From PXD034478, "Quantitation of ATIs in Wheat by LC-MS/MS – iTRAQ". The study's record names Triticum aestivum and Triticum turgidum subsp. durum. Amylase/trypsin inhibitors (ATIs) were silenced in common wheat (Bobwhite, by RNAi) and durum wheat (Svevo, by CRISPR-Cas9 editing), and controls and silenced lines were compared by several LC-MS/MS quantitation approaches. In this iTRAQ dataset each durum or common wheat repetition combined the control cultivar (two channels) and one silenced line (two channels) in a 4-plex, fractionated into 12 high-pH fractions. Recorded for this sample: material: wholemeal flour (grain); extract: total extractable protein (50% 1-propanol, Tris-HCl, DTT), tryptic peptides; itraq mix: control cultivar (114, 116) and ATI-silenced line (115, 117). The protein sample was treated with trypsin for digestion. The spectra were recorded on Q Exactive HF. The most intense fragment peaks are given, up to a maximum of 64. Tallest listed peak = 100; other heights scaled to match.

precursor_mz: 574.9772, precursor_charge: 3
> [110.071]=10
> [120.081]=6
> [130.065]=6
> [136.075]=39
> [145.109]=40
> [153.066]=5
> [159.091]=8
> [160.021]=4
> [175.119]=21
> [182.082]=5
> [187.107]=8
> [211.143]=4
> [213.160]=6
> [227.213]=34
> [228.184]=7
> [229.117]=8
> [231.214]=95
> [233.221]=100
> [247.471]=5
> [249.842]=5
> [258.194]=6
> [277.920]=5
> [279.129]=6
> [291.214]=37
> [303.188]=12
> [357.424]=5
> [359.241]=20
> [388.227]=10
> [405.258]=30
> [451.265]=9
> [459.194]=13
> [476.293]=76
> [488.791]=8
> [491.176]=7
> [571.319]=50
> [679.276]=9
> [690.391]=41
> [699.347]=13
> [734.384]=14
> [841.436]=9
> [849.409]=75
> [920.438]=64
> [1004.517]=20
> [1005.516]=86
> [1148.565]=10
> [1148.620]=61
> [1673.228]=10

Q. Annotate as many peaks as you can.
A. 291.214: y1, 405.258: y2, 476.293: y3, 690.391: y5, 258.194: b1, 359.241: b2, 571.319: b4, 734.384: b5, 849.409: b6, 920.438: b7, 1148.565: b9, 388.227: y2-17, 229.117: int LD, 491.176: int PDYD, 136.075: imm(Y), 145.109: cleaved tag

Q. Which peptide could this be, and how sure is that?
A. (+144.10)-LTPDYDALDVANK(+144.10) (almost certain)

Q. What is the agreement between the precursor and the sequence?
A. The deviation from the calculated m/z of 574.9766 is +1.1 ppm.

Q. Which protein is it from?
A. Large ribosomal subunit protein uL23 N-terminal domain-containing protein (TRITD_2Av1G213170, A0A9R1NZ36, Triticum turgidum), residues 160 to 172 (not unique: other genes encoding it, 3).

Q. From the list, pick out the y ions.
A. y1, y2, y3 and y5.

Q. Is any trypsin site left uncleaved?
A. The peptide contains none.